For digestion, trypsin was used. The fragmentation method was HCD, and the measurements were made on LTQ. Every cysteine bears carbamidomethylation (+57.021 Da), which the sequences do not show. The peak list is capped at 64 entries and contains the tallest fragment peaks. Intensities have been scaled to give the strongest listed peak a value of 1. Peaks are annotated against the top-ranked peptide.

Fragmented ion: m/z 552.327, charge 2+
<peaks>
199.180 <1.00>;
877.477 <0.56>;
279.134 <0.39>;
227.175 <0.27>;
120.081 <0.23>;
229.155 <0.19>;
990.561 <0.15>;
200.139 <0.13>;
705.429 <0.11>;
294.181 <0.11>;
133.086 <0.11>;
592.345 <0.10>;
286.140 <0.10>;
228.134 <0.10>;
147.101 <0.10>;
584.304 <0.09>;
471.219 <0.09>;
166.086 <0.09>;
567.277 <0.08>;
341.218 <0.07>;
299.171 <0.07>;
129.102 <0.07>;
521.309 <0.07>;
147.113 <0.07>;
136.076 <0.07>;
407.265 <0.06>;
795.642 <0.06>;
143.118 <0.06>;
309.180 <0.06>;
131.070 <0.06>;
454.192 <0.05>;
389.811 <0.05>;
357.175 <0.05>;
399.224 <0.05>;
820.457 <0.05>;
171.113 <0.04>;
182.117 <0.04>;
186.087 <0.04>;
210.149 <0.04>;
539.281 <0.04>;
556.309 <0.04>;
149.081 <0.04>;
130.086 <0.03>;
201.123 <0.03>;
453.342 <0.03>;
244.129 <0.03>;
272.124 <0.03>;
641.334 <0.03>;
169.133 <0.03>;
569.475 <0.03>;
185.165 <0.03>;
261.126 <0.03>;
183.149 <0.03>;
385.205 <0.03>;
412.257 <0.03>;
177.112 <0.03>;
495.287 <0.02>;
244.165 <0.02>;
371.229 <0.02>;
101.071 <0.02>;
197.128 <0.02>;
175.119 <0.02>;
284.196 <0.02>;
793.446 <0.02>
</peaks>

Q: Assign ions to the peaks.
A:
199.180 a2
877.477 y8
227.175 b2
120.081 imm(F)
990.561 y9
200.139 internal-NI-CO
705.429 y6
294.181 y2
592.345 y5
286.140 internal-LGD
228.134 internal-NI
299.171 internal-IAN
129.102 y1-H2O
521.309 y4
147.113 y1
407.265 y3
143.118 internal-LG-CO
357.175 internal-GDIA
399.224 b4
820.457 y7
171.113 internal-LG
186.087 internal-AN
130.086 y1-NH3
412.257 internal-IANI
371.229 a4
284.196 b3
793.446 b8-NH3

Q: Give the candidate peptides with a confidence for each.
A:
#1 ILGDIANIFK 99%

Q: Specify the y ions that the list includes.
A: y1, y2, y3, y4, y5, y6, y7, y8 and y9.

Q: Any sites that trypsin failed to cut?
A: Zero missed sites.